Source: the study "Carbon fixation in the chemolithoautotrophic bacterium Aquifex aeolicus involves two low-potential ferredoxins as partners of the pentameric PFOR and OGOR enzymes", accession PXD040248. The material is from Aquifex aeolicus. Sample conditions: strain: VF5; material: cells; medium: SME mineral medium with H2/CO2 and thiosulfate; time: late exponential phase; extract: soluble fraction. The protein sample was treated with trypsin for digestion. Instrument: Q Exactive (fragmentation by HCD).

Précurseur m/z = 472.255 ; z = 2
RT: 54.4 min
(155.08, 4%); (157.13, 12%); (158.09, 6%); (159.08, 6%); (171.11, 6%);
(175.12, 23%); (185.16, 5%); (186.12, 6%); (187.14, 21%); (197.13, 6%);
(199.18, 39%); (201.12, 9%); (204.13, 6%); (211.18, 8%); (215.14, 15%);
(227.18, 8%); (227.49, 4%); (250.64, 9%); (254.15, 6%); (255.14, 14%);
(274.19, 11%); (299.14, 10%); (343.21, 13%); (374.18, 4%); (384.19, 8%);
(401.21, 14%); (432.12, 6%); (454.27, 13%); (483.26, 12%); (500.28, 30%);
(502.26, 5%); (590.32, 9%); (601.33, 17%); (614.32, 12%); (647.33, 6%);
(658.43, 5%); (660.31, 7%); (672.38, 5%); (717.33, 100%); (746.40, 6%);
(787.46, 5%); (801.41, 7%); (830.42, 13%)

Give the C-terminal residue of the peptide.
Arginine [R].

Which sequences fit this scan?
{"LLGC[+57.0215]VPER": "99%"}

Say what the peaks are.
| m/z | ion |
|---|---|
| 175.12 | y1 +R |
| 401.21 | y3 +PE |
| 500.28 | y4 +V |
| 250.64 | y4²⁺ |
| 660.31 | y5 +C[+57.0215] |
| 717.33 | y6 +G |
| 830.42 | y7 +L |
| 227.18 | b2 +LL |
| 158.09 | y1-NH3 |
| 384.19 | y3-NH3 |
| 199.18 | a2 |
| 171.11 | internal-LG |
| 197.13 | internal-VP |

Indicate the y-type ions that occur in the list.
y1, y3, y4, y5, y6 and y7.